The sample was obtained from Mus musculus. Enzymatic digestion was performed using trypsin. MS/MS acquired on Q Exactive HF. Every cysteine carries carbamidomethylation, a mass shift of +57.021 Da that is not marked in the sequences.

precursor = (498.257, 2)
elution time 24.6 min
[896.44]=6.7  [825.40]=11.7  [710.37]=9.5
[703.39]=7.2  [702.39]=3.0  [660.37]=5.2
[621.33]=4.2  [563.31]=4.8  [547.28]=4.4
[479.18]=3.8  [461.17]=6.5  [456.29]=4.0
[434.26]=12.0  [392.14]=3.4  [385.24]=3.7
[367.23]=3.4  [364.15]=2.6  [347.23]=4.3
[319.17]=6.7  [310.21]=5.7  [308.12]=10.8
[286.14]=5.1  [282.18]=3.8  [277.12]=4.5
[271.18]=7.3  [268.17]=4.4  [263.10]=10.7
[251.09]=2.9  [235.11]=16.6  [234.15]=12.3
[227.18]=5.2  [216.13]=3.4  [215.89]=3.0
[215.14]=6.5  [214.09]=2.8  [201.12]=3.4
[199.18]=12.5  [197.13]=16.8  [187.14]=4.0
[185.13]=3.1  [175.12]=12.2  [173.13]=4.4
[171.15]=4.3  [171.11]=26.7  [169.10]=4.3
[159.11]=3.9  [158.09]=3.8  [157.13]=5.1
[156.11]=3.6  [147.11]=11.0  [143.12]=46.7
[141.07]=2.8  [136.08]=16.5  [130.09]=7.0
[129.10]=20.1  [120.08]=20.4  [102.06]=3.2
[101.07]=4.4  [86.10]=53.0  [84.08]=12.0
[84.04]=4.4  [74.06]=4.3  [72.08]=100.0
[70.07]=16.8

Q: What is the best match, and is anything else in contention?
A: VADFESLSK
ID confidence: high
Competing matches: none found

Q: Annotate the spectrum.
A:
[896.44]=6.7[y8]  [825.40]=11.7[y7]  [710.37]=9.5[y6]
[703.39]=7.2[unassigned]  [702.39]=3.0[unassigned]  [660.37]=5.2[unassigned]
[621.33]=4.2[unassigned]  [563.31]=4.8[y5]  [547.28]=4.4[unassigned]
[479.18]=3.8[DFES internal]  [461.17]=6.5[unassigned]  [456.29]=4.0[unassigned]
[434.26]=12.0[y4]  [392.14]=3.4[DFE internal]  [385.24]=3.7[unassigned]
[367.23]=3.4[unassigned]  [364.15]=2.6[FES internal]  [347.23]=4.3[y3]
[319.17]=6.7[unassigned]  [310.21]=5.7[unassigned]  [308.12]=10.8[unassigned]
[286.14]=5.1[b3]  [282.18]=3.8[unassigned]  [277.12]=4.5[FE internal]
[271.18]=7.3[unassigned]  [268.17]=4.4[unassigned]  [263.10]=10.7[DF internal]
[251.09]=2.9[unassigned]  [235.11]=16.6[DF-CO internal]  [234.15]=12.3[y2]
[227.18]=5.2[unassigned]  [216.13]=3.4[y2-H2O]  [215.89]=3.0[unassigned]
[215.14]=6.5[unassigned]  [214.09]=2.8[unassigned]  [201.12]=3.4[SL internal]
[199.18]=12.5[unassigned]  [197.13]=16.8[unassigned]  [187.14]=4.0[unassigned]
[185.13]=3.1[unassigned]  [175.12]=12.2[unassigned]  [173.13]=4.4[SL-CO internal]
[171.15]=4.3[unassigned]  [171.11]=26.7[b2]  [169.10]=4.3[unassigned]
[159.11]=3.9[unassigned]  [158.09]=3.8[unassigned]  [157.13]=5.1[unassigned]
[156.11]=3.6[unassigned]  [147.11]=11.0[y1]  [143.12]=46.7[a2]
[141.07]=2.8[unassigned]  [136.08]=16.5[unassigned]  [130.09]=7.0[y1-NH3]
[129.10]=20.1[y1-H2O]  [120.08]=20.4[Imm-F]  [102.06]=3.2[Imm-E]
[101.07]=4.4[unassigned]  [86.10]=53.0[Imm-L/I]  [84.08]=12.0[Imm-K-NH3]
[84.04]=4.4[Imm-E-H2O]  [74.06]=4.3[unassigned]  [72.08]=100.0[Imm-V]
[70.07]=16.8[unassigned]

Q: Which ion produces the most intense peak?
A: The signal at m/z 72.08 corresponds to Imm-V, namely the immonium ion of valine.

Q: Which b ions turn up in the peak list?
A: b2 and b3.

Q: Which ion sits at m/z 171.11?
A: The peak at m/z 171.11 is the ion b2, which here means the first 2 residues (VA), charge 1+.